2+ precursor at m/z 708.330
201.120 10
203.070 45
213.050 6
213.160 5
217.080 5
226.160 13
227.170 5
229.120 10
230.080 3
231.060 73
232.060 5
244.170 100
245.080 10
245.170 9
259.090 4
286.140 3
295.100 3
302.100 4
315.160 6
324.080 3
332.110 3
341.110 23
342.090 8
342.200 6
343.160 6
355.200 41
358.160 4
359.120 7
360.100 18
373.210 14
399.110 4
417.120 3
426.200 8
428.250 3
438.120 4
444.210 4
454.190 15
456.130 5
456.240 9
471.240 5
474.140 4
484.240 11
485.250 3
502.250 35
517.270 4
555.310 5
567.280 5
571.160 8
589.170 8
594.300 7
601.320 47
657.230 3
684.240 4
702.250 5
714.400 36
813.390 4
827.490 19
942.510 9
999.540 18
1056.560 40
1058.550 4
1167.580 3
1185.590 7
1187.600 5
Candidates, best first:
1) DDEGGDLLVEEPK, confident, 99%
Mods: none; Calculated monoisotopic mass: 1414.6464 Da; Bonds covered: 10 of 12
Matched peaks:
  203.070 a(2)
  213.050 b(2)-H2O
  213.160 internal-LV
  231.060 b(2)
  244.170 y(2)
  259.090 internal-EE
  286.140 internal-GDL
  332.110 a(3)
  342.090 b(3)-H2O
  342.200 internal-DLL
  343.160 internal-GGDL
  355.200 y(3)-H2O
  358.160 internal-VEE
  359.120 internal-DEGG
  360.100 b(3)
  373.210 y(3)
  399.110 b(4)-H2O
  417.120 b(4)
  456.130 b(5)-H2O
  471.240 internal-LVEE
  474.140 b(5)
  484.240 y(4)-H2O
  502.250 y(4)
  571.160 b(6)-H2O
  589.170 b(6)
  601.320 y(5)
  684.240 b(7)-H2O
  702.250 b(7)
  714.400 y(6)
  827.490 y(7)
  942.510 y(8)
  999.540 y(9)
  1056.560 y(10)
  1167.580 y(11)-H2O
  1185.590 y(11)

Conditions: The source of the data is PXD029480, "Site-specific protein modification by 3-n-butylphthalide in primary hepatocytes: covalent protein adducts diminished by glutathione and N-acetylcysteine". This one is from Rattus norvegicus. Cleavage enzyme: trypsin. Analysis was carried out on Q Exactive HF-X.